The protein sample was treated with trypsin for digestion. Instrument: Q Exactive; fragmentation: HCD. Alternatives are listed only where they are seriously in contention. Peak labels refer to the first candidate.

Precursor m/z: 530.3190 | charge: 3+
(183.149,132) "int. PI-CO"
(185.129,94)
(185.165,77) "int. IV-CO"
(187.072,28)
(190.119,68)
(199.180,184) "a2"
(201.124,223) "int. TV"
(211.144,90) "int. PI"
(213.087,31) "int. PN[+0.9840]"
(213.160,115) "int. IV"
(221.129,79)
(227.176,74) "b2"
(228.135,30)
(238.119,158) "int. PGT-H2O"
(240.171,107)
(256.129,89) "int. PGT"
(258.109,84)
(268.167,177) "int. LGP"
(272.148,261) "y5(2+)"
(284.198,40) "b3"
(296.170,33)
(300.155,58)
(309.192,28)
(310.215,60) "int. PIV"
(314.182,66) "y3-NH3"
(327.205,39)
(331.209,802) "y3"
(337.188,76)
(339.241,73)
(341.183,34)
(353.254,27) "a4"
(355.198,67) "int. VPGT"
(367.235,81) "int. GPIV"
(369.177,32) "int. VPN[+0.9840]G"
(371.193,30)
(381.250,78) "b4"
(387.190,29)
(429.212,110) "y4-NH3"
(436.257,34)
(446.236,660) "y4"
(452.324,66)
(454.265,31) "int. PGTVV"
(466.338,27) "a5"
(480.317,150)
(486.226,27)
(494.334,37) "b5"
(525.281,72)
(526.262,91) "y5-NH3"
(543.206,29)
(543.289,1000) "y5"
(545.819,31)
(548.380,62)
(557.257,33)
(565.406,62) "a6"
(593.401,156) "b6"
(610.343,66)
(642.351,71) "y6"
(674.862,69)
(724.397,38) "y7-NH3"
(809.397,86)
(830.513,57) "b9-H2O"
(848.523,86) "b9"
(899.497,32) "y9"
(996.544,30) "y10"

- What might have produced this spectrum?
  - LLGPIVPGTVVPN[+0.9840]GVR 99%

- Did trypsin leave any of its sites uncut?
  Zero missed sites.